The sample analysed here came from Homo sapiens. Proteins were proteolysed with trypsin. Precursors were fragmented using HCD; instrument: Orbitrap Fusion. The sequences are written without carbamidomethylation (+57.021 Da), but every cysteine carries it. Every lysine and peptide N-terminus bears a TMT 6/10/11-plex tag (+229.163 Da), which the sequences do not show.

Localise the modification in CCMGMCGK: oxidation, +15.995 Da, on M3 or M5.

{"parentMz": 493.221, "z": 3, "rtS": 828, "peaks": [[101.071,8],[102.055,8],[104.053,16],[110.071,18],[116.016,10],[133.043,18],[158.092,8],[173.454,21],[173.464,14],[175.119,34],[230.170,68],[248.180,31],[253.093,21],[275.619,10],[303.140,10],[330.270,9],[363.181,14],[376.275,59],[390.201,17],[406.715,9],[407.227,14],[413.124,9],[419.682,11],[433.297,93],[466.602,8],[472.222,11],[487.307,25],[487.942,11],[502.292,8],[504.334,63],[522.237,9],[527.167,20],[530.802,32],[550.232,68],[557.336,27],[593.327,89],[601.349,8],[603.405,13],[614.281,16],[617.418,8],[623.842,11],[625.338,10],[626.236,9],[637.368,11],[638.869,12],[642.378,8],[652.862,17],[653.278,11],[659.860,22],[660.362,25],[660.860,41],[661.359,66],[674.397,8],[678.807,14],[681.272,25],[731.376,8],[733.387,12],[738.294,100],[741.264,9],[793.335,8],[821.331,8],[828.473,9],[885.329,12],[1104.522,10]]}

A modification at M5 accounts for b3 at 681.272 and b4 at 738.294, whereas one at M3 does not. M5 bears the modification, and the peptide is CCMGM[Oxidation]CGK.

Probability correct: 0.99
Peak assignments: {"y1 +K": 376.275, "y2 +G": 433.297, "y3 +C": 593.327, "b1 +C": 390.201, "b2 +C": 550.232, "b3 +M": 681.272, "b4 +G": 738.294, "b5 +M[Oxidation]": 885.329, "y5-CH4SO": 733.387, "b5-CH4SO": 821.331, "a2": 522.237, "a3": 653.278, "M immonium": 104.053, "C(cam) immonium": 133.043, "cleaved tag": 230.170}